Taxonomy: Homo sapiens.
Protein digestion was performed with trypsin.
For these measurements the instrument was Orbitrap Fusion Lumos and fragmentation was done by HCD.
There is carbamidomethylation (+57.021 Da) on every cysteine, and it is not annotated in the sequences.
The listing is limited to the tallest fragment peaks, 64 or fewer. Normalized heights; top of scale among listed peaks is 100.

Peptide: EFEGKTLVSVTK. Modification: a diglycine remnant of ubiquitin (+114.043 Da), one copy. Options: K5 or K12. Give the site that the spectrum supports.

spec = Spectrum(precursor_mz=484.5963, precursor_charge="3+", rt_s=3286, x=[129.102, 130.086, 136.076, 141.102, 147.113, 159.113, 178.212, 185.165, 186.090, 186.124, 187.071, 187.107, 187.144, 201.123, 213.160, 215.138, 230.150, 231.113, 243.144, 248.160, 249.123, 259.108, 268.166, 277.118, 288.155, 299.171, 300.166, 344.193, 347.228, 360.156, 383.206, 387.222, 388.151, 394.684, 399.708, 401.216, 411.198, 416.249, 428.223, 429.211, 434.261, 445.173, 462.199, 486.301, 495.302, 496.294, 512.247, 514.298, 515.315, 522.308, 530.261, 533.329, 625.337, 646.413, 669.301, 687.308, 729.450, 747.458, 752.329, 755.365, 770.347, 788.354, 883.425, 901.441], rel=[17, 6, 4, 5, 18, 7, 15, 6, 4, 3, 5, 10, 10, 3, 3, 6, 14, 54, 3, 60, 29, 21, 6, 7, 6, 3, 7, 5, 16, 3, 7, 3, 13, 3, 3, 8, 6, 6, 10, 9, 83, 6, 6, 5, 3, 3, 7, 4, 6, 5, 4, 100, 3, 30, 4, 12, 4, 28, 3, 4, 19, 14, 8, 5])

Agreement with y2 at 248.160, y4 at 434.261 and y5 at 533.329 is found for K5 but not for K12. Site: K5. Peptide: EFEGK[+114.0429]TLVSVTK.

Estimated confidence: confident
Fragment ions: 129.102: y1-H2O, 130.086: y1-NH3, 147.113: y1, 159.113: internal-VS-CO, 185.165: internal-LV-CO, 187.071: internal-EG, 187.107: internal-VS, 187.144: internal-TL-CO, 201.123: internal-VT, 213.160: internal-LV, 215.138: internal-TL, 230.150: y2-H2O, 248.160: y2, 249.123: a2, 259.108: b2-H2O, 277.118: b2, 288.155: internal-SVT, 300.166: internal-GK[+114.0429], 344.193: internal-K[+114.0429]T, 347.228: y3, 383.206: internal-GK[+114.0429]T-H2O, 387.222: internal-VSVT, 388.151: b3-H2O, 394.684: b6-H2O++, 401.216: internal-GK[+114.0429]T, 411.198: internal-EGK[+114.0429]-H2O, 416.249: y4-H2O, 429.211: internal-EGK[+114.0429], 434.261: y4, 445.173: b4-H2O, 486.301: y8-H2O++, 495.302: y8++, 514.298: internal-GK[+114.0429]TL, 515.315: y5-H2O, 533.329: y5, 646.413: y6, 687.308: b5-H2O, 729.450: y7-H2O, 747.458: y7, 788.354: b6-H2O, 901.441: b7-H2O